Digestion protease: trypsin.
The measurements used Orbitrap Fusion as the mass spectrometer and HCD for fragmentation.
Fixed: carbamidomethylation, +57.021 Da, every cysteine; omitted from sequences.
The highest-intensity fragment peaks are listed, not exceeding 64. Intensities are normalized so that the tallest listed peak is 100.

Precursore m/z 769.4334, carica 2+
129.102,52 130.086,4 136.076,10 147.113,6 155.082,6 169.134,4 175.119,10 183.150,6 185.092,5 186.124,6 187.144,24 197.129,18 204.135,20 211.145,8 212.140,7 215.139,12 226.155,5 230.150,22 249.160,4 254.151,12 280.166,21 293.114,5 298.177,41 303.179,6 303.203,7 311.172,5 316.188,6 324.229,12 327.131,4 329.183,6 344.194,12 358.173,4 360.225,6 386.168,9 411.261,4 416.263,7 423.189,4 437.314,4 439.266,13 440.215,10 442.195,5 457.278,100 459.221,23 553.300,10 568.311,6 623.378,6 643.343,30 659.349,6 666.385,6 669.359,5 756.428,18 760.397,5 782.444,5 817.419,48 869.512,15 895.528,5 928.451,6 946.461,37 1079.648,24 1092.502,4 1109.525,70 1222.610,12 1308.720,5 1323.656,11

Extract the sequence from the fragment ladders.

Precursor m/z 769.4334, charge 2+, neutral mass 1536.852 Da.

y series, read from the C-terminus, starting from water plus a proton (19.018):
y1 147.113: +128.095 = K
y2 204.135: +57.022 = G
y3 303.203: +99.068 = V
y4 360.225: +57.022 = G
y5 457.278: +97.053 = P
y? 643.343: +186.065 = possibly W, or A + D, or E + G
y? 756.428: +113.085 = L/I
y? 869.512: +113.084 = L/I
y? 1079.648: +210.136 = possibly L/I + P
y? 1308.720: +229.072 = possibly D + N
MH+ exceeds the last y ion by 229.14, corresponding to possibly K + T

We read the b series from the N-terminus, starting from a proton (1.007):
b2 230.150: +229.143 = possibly K + T
b3 344.194: +114.044 = N
b4 459.221: +115.027 = D
b6 669.359: +210.138 = possibly L/I + P
b7 782.444: +113.085 = L/I
b8 895.528: +113.084 = L/I

Together the steps give <229.143>ND<210.138>LL<186.065>PGVGK, with each open stretch written as its mass. Any L could be I.

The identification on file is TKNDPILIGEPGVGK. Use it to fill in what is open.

- TK: calculated 229.143, observed 229.143
- PI: calculated 210.137, observed 210.138
- GE: calculated 186.064, observed 186.065
Whole peptide: calculated 1536.851 Da, measured 1536.852.

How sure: 99%
Identified fragments:
y1 147.11
y2 204.14
y3 303.20
y4 360.23
y5 457.28
y7 643.34
y8 756.43
y9 869.51
y11 1079.65
y13 1308.72
b2 230.15
b3 344.19
b4 459.22
b6 669.36
b7 782.44
b8 895.53
y1-H2O 129.10
y1-NH3 130.09
y2-H2O 186.12
y6-H2O 568.31
b2-H2O 212.14
b4-NH3 442.20
b8-H2O++ 439.27
PGV internal 254.15
PGVG internal 311.17
PIL internal 324.23
NDP internal 327.13
KND internal 358.17
PILI internal 437.31
NDPI internal 440.22
PILIGE internal 623.38